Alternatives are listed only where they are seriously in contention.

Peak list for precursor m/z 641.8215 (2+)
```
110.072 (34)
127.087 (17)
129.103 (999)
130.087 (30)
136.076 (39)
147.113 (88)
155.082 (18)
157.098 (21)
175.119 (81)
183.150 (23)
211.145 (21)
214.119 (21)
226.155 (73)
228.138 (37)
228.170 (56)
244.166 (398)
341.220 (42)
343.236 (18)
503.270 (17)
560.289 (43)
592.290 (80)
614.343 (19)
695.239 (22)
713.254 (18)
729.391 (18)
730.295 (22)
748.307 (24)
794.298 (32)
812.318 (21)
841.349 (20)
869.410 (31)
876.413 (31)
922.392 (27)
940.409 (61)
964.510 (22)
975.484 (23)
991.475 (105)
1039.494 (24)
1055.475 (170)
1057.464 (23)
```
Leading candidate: VKGEYDM[+15.9949]TVPK (firm, 99%)
Modified residues: oxidation on M7 | Elemental formula: C56H91N13O19S | Precursor mass error: +0.7 ppm | Explained intensity: 80% | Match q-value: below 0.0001 | From protein: Neuroblast differentiation-associated protein AHNAK (AHNAK, Q09666) | Location: 960-970 | Precursor neutral mass: 1281.628 Da | Residues the ladder does not order: G3-E4, Y5-T8
Peak labels:
129.103  y1-H2O
130.087  y1-NH3
136.076  immonium Y
147.113  y1
211.145  b2-NH3
226.155  y2-H2O
228.170  b2
244.166  y2
343.236  y3
560.289  y10-CH4SO^2+
592.290  y10^2+
869.410  y7
876.413  b8-CH4SO
922.392  b8-H2O
940.409  b8
975.484  b9-CH4SO
991.475  y9-CH4SO
1055.475  y9

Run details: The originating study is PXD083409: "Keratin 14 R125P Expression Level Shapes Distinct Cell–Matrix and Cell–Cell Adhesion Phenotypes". The sample comes from Homo sapiens. Experimental condition: material: integrin adhesion complexes from keratinocytes; time: 72 h culture; extract: DTBP-crosslinked integrin adhesion complex isolation, in-gel trypsin digestion. The peptides come from proteins digested with trypsin. Instrument for these spectra: Q Exactive HF.